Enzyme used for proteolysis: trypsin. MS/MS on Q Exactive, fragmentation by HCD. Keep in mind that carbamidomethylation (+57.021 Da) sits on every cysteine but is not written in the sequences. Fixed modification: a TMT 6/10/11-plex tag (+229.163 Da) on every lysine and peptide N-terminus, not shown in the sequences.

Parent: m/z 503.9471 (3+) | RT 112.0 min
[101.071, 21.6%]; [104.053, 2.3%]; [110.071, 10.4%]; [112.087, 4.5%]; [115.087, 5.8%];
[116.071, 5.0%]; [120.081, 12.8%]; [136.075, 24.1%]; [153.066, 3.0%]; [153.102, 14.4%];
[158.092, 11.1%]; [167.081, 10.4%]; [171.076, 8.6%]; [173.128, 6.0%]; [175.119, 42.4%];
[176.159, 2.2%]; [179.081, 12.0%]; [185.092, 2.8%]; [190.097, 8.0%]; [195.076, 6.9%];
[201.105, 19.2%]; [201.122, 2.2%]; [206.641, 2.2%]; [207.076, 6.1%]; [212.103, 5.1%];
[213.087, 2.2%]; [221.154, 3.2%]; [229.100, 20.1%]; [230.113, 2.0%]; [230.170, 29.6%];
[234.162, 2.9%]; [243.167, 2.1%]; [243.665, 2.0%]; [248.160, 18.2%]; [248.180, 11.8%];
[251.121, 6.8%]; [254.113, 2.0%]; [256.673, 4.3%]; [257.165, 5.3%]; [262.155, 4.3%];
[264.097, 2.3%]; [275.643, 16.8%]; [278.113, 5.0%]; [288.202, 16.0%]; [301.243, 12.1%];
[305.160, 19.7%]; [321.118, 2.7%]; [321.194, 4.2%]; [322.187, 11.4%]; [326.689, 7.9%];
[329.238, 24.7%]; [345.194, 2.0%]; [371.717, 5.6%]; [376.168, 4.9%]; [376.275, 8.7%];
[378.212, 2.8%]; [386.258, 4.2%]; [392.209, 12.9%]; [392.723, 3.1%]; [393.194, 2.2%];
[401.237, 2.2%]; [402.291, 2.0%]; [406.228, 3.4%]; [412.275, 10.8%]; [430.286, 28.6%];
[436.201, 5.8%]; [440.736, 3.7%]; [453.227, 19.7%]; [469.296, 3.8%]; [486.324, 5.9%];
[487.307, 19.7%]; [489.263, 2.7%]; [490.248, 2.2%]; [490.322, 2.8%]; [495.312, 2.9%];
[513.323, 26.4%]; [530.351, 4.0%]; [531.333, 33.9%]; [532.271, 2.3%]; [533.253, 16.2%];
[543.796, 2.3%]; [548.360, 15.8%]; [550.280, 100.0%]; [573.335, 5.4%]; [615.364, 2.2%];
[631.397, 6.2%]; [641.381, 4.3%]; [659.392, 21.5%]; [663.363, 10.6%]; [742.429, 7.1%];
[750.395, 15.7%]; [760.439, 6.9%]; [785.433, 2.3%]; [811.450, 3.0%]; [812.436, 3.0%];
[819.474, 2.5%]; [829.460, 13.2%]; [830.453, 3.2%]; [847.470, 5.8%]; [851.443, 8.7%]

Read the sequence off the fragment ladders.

In neutral form, the 3+ precursor at m/z 503.9471 has a mass of 1508.819 Da.

y ions in order from the C-terminus, measured from water plus a proton (19.018):
y1 175.119: +156.101 = R
y2 322.187: +147.068 = F
y3 453.227: +131.040 = M
y4 550.280: +97.053 = P
y5 663.363: +113.083 = L/I
y6 750.395: +87.032 = S
y7 851.443: +101.048 = T
Intact peptide (MH+) less the final y ion: 658.38 = an open gap

b series, reading in from the N-terminus, initial value a proton (1.007):
b1 329.238: +328.231 = V with the terminal +229.16
b2 430.286: +101.048 = T
b3 531.333: +101.047 = T
b4 659.392: +128.059 = Q
b5 760.439: +101.047 = T
b6 847.470: +87.031 = S

This spectrum was matched to VTTQTSLPMFR, which has a computed mass of 1508.822 Da. Caveat: nothing in these steps tells L from I.

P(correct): 99%
What each peak is: y1 +R = 175.119, y2 +F = 322.187, y3 +M = 453.227, y4 +P = 550.280, y4++ = 275.643, y5 +L = 663.363, y6 +S = 750.395, y7 +T = 851.443, b1 +V = 329.238, b2 +T = 430.286, b3 +T = 531.333, b4 +Q = 659.392, b5 +T = 760.439, b6 +S = 847.470, y1-NH3 = 158.092, y2-NH3 = 305.160, y3-NH3 = 436.201, y4-H2O = 532.271, y4-NH3 = 533.253, b2-H2O = 412.275, b3-H2O = 513.323, b4-H2O = 641.381, b5-H2O = 742.429, b6-H2O = 829.460, a1 = 301.243, a2 = 402.291, a4 = 631.397, a6 = 819.474, internal SL-CO = 173.128, internal PM-CO = 201.105, internal SL = 201.122, internal TQ-H2O = 212.103, internal PM = 229.100, internal TQ = 230.113, internal PMF = 376.168, Q immonium = 101.071, M immonium = 104.053, R-NH3 immonium = 112.087, F immonium = 120.081, cleaved tag = 230.170